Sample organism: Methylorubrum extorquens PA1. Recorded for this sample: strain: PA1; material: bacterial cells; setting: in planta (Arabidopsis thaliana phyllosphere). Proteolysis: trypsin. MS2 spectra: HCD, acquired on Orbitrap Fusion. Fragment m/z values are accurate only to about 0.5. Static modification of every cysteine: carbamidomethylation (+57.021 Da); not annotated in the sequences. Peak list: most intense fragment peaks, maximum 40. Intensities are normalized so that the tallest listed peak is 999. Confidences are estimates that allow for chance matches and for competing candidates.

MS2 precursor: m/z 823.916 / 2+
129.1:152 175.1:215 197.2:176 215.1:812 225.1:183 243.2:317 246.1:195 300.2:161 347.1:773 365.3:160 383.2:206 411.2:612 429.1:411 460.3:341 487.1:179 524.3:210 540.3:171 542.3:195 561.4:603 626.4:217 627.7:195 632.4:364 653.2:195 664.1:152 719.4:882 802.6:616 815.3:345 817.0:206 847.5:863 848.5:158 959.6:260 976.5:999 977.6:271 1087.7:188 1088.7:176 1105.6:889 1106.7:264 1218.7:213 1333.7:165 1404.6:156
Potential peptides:
1. ELADLEEQSATITAR (99%)
Theoretical neutral mass: 1645.8159 Da; Intensity explained: 79%; Source protein: Chaperone protein ClpB (clpB, B7L2I0); Organism: Methylorubrum extorquens; Neutral mass: 1645.817 Da; Order taken from the database: E1-L2
What each peak is:
175.1	y1
215.1	a2
225.1	b2-H2O
243.2	b2
246.1	y2
347.1	y3
411.2	b4-H2O
429.1	b4
460.3	y4
524.3	b5-H2O
542.3	b5
561.4	y5
632.4	y6
653.2	b6-H2O
719.4	y7
815.3	prec-H2O(2+)
847.5	y8
848.5	y8 isotope
959.6	y9-NH3
976.5	y9
977.6	y9 isotope
1105.6	y10
1106.7	y10 isotope
1218.7	y11
1333.7	y12
1404.6	y13